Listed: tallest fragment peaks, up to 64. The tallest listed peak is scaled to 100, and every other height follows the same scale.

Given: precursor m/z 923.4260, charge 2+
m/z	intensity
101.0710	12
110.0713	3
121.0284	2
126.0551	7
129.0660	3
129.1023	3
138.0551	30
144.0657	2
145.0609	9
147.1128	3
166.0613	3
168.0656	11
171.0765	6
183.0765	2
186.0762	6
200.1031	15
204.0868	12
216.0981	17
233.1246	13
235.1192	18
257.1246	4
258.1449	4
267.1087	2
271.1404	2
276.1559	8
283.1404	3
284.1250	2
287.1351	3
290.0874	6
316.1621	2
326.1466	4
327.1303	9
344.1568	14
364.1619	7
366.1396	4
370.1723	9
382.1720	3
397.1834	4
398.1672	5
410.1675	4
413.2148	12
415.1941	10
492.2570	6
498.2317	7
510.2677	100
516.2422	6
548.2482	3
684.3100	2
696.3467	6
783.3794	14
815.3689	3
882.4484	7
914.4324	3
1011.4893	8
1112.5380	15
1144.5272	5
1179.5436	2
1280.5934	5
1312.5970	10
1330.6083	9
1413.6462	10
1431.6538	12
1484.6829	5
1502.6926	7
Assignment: SGAQATW[Dioxidation]TEVSWPHEK
Probability correct: 0.80
Measured neutral mass: 1844.837 Da
Peaks accounted for:
101.0710	12	imm. Q
110.0713	3	imm. H
121.0284	2	?
126.0551	7	?
129.0660	3	internal GA
129.1023	3	y(1)-H2O
138.0551	30	?
144.0657	2	?
145.0609	9	b(2)
147.1128	3	y(1)
166.0613	3	?
168.0656	11	?
171.0765	6	?
183.0765	2	?
186.0762	6	?
200.1031	15	internal AQ
204.0868	12	?
216.0981	17	b(3)
233.1246	13	?
235.1192	18	internal PH
257.1246	4	internal GAQ
258.1449	4	y(2)-H2O
267.1087	2	internal HE
271.1404	2	internal AQA
276.1559	8	y(2)
283.1404	3	?
284.1250	2	?
287.1351	3	?
290.0874	6	?
316.1621	2	a(4)
326.1466	4	b(4)-H2O
327.1303	9	b(4)-NH3
344.1568	14	b(4)
364.1619	7	internal PHE
366.1396	4	?
370.1723	9	?
382.1720	3	?
397.1834	4	b(5)-H2O
398.1672	5	b(5)-NH3
410.1675	4	?
413.2148	12	y(3)
415.1941	10	b(5)
492.2570	6	y(4)-H2O
498.2317	7	b(6)-H2O
510.2677	100	y(4)
516.2422	6	b(6)
548.2482	3	?
684.3100	2	?
696.3467	6	y(5)
783.3794	14	y(6)
815.3689	3	?
882.4484	7	y(7)
914.4324	3	?
1011.4893	8	y(8)
1112.5380	15	y(9)
1144.5272	5	?
1179.5436	2	?
1280.5934	5	?
1312.5970	10	y(10)-H2O
1330.6083	9	y(10)
1413.6462	10	y(11)-H2O
1431.6538	12	y(11)
1484.6829	5	y(12)-H2O
1502.6926	7	y(12)

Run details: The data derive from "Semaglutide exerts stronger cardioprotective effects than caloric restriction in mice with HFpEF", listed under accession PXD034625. Sample organism: Mus musculus. Sample conditions: material: blood plasma. The peptides come from proteins digested with trypsin. For these spectra the fragmentation method was HCD.